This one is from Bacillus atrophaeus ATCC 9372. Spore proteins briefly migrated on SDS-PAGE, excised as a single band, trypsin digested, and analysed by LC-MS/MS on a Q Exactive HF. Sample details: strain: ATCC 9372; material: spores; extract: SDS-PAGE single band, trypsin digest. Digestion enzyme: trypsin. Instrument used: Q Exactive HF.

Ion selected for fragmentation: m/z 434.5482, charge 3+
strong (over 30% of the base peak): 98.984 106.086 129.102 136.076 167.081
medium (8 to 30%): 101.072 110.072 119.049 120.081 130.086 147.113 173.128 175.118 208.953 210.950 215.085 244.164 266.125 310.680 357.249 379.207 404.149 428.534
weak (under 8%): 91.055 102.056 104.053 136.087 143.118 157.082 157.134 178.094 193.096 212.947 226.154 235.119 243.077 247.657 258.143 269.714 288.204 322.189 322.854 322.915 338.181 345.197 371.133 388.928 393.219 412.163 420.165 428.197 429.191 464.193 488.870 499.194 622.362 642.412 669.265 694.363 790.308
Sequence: QMQEYGAHIPK, 0.99
Mods: none; Error: -0.5 ppm; From protein: 3-dehydroquinate dehydratase (aroD, A0ABM5LYJ9); Location: 158-168; Protein's organism: Bacillus atrophaeus; Neutral mass: 1300.623 Da; Residues whose order the peaks leave open: Q1-E4, G6-A7
Peak identities: 101.072 a1; 102.056 immonium E; 104.053 immonium M; 110.072 immonium H; 129.102 y1-18; 130.086 y1-17; 136.076 immonium Y; 147.113 y1; 226.154 y2-18; 243.077 b2-17; 244.164 y2; 247.657 y4^2+; 266.125 internal-GAH; 322.189 internal-AHI; 357.249 y3; 371.133 b3-17; 379.207 internal-GAHI; 393.219 y7^2+; 464.193 b8-18^2+; 499.194 b4-18; 622.362 y6; 790.308 b7-18